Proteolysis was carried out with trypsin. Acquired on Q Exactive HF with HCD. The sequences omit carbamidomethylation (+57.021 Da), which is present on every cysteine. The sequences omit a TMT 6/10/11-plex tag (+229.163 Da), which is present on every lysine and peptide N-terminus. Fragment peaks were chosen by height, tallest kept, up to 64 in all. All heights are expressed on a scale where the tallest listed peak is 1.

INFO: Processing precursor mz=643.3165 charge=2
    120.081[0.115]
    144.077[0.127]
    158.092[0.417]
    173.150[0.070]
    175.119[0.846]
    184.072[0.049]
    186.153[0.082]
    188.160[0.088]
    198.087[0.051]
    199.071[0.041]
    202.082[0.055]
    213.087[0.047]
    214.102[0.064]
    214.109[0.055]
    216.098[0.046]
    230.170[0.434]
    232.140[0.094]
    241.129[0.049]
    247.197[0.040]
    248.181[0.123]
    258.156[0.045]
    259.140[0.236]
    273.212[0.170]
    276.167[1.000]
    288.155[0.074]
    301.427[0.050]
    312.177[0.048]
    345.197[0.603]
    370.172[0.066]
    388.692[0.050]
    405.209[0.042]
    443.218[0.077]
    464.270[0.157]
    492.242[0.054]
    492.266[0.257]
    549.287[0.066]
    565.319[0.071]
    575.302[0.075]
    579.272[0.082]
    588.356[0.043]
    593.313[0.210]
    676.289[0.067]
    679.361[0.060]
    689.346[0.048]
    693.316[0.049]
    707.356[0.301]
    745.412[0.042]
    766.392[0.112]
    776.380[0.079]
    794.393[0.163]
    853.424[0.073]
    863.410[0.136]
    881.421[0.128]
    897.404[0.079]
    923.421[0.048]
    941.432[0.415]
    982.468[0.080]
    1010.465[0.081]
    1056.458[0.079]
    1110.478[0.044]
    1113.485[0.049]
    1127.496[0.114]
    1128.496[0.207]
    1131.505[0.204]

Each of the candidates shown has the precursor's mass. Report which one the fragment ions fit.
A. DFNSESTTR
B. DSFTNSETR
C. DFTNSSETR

Answer: C

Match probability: 99%
Peak labels:
120.081: imm. F
158.092: y1-17
175.119: y1
184.072: int. NS-18
198.087: int. TN-18
202.082: int. NS
216.098: int. TN
230.170: tag ion
258.156: y2-18
259.140: y2-17
276.167: y2
345.197: b1
405.209: y3
464.270: a2
492.242: y4
492.266: b2
565.319: a3
575.302: b3-18
579.272: y5
593.313: b3
676.289: y6-17
679.361: a4
689.346: b4-18
693.316: y6
707.356: b4
766.392: a5
776.380: b5-18
794.393: b5
853.424: a6
863.410: b6-18
881.421: b6
923.421: y8-18
941.432: y8
982.468: a7
1010.465: b7